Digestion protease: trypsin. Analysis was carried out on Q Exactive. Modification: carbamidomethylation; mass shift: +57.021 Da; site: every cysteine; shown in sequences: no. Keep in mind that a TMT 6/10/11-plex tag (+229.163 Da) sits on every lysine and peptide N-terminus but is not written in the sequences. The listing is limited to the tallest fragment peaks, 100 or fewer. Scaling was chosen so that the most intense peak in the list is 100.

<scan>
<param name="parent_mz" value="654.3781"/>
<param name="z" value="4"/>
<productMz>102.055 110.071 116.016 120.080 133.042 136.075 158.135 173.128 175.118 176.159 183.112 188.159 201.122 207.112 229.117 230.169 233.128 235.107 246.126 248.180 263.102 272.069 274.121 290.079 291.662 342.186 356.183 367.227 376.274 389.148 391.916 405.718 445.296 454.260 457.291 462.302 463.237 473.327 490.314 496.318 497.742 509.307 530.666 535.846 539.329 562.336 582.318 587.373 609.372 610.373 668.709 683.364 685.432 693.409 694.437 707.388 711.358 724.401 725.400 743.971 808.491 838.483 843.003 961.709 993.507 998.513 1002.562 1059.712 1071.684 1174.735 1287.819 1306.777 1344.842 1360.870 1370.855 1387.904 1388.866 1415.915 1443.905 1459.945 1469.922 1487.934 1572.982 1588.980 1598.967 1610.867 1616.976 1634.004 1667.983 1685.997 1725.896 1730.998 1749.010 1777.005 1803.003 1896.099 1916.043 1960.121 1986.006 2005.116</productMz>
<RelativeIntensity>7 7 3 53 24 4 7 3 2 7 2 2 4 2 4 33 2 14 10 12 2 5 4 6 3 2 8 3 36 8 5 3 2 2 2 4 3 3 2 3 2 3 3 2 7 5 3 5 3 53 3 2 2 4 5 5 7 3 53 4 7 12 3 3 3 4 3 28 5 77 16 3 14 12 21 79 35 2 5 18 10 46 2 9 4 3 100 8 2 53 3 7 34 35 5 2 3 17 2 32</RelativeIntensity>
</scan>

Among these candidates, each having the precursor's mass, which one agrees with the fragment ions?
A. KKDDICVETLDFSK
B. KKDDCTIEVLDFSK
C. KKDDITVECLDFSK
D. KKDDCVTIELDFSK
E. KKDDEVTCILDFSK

C: KKDDITVECLDFSK.

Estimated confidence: very high
Annotated peaks: 1616.976 b8, 1174.735 b4, 120.080 Imm-F, 725.400 y4, 610.373 y3, 1487.934 b7, 376.274 y1, 1388.866 b6, 1777.005 b9, 1749.010 a9, 230.169 cleaved tag, 2005.116 b11, 1059.712 b3, 133.042 Imm-C(cam), 1370.855 b6-H2O, 1459.945 a7, 1287.819 b5, 235.107 int(FS), 838.483 y5, 1360.870 a6, 246.126 int(CL-CO), 1469.922 b7-H2O, 1588.980 a8, 389.148 int(VEC), 102.055 Imm-E, 290.079 int(EC), 707.388 y4-H2O, 272.069 int(EC-H2O), 998.513 y6, 201.122 int(TV), 1598.967 b8-H2O, 229.117 int(DI), 274.121 int(CL), 173.128 int(TV-CO), 207.112 int(FS-CO), 263.102 int(DF), 445.296 y2-H2O, 183.112 int(TV-H2O)